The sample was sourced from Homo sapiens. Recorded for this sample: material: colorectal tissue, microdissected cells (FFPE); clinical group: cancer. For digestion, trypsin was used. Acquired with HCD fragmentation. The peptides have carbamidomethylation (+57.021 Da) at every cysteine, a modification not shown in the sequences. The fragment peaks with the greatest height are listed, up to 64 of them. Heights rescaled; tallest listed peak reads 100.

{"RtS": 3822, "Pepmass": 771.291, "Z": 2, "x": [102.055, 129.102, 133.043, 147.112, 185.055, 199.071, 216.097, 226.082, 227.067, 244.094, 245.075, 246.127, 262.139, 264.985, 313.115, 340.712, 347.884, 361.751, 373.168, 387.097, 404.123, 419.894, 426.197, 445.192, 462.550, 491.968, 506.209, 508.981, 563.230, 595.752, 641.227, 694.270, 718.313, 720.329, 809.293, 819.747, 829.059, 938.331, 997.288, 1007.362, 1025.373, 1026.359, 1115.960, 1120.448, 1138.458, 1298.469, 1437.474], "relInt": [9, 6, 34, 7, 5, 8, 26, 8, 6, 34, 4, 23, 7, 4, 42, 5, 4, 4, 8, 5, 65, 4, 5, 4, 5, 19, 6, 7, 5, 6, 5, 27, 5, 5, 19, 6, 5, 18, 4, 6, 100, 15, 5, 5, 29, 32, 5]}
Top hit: NECISEDMGDEDK
Probability: 0.99
Modified residues: only the fixed ones | Molecular formula: C58H92N16O29S2 | Theoretical neutral mass: 1540.5658 Da | Share of listed intensity explained: 71% | Protein match: BRCA1-A complex subunit RAP80 (UIMC1, Q96RL1) | Neutral mass: 1540.567 Da | Order not fixed by the main ion series: N1-E2, D10-E11
Peak annotations:
147.112: y1
262.139: y2
506.209: y4
563.230: y5
694.270: y6
809.293: y7
938.331: y8
1025.373: y9
1138.458: y10
1298.469: y11
244.094: b2
404.123: b3
129.102: y1-H2O
373.168: y3-H2O
1007.362: y9-H2O
1120.448: y10-H2O
641.227: y11-NH3++
226.082: b2-H2O
227.067: b2-NH3
387.097: b3-NH3
216.097: a2
245.075: internal ED
445.192: internal ISED
102.055: Imm-E
133.043: Imm-C(cam)